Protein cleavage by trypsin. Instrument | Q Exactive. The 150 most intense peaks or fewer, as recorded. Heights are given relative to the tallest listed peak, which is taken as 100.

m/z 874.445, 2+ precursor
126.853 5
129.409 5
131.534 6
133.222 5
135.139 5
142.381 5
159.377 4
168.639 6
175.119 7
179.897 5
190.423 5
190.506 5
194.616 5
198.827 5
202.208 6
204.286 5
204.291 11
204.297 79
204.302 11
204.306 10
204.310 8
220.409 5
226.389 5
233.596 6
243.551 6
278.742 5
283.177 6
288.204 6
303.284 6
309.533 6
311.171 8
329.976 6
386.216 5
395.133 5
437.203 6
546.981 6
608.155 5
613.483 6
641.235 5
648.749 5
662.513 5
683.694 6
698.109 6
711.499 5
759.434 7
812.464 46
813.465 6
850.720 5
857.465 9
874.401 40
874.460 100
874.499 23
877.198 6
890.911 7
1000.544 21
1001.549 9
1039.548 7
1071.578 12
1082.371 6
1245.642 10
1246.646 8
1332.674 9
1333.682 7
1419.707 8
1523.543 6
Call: VGTASSSSASTPAVQELR [high, 90%]
Modifications: none
Formula: C71H122N22O29
Order taken from the database: V1-A4, S10-T11, P12-E16
Interpreted peaks: y1 = 175.119 | y2 = 288.204 | b4-H2O = 311.171 | y7 = 812.464 | y7 iso1 = 813.465 | y9 = 1000.544 | y9 iso1 = 1001.549 | y10 = 1071.578 | y12 = 1245.642 | y12 iso1 = 1246.646 | y13 = 1332.674 | y13 iso1 = 1333.682 | y14 = 1419.707